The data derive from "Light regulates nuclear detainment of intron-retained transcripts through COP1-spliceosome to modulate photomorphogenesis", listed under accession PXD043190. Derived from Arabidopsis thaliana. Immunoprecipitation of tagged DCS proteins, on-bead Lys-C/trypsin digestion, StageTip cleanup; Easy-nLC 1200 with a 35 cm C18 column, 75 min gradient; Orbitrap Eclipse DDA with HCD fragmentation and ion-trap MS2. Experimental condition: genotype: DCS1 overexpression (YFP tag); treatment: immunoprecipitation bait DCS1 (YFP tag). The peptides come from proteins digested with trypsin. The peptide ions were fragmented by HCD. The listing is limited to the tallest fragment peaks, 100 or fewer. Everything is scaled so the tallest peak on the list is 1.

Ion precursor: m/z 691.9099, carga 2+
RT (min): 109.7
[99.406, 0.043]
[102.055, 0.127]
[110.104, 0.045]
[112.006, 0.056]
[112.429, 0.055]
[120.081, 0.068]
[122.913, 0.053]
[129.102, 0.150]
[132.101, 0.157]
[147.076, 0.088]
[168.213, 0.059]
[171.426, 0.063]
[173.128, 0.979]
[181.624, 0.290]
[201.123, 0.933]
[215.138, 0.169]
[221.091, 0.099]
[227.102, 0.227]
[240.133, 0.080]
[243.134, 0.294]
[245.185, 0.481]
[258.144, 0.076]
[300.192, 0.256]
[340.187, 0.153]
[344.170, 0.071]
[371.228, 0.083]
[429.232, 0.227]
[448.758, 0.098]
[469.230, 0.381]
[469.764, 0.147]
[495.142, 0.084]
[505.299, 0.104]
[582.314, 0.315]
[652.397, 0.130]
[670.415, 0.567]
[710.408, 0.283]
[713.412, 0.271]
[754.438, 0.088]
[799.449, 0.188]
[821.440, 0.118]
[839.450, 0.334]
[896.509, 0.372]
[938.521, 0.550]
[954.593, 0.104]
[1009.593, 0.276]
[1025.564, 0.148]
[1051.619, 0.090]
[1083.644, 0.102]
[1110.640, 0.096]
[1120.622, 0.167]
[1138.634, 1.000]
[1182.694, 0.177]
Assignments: b(10) at 1138.634, a(2) at 173.128, b(2) at 201.123, b(6) at 670.415, y(2) at 245.185, int(PELE) at 469.230, b(8) at 896.509, int(PELEI) at 582.314, int(EL) at 243.134, b(9) at 1009.593, y(6) at 713.412, b(3) at 300.192, int(PE) at 227.102, b(4) at 429.232, y(10) at 1182.694, int(EL-28) at 215.138, b(10)-18 at 1120.622, y(1) at 132.101, int(LPE) at 340.187, b(6)-18 at 652.397, Imm-E at 102.055, y(8) at 954.593, b(9)(2+) at 505.299, y(9) at 1083.644, b(8)(2+) at 448.758, a(10) at 1110.640, int(EKL) at 371.228, int(EK-18) at 240.133, int(EK) at 258.144
ID: SLVEKLPELEIL (0.99)
Molecular formula: C64H111N13O20; Precursor error: -1.1 ppm; Backbone bonds with an ion: 8 of 11; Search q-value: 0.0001; Neutral mass: 1381.805 Da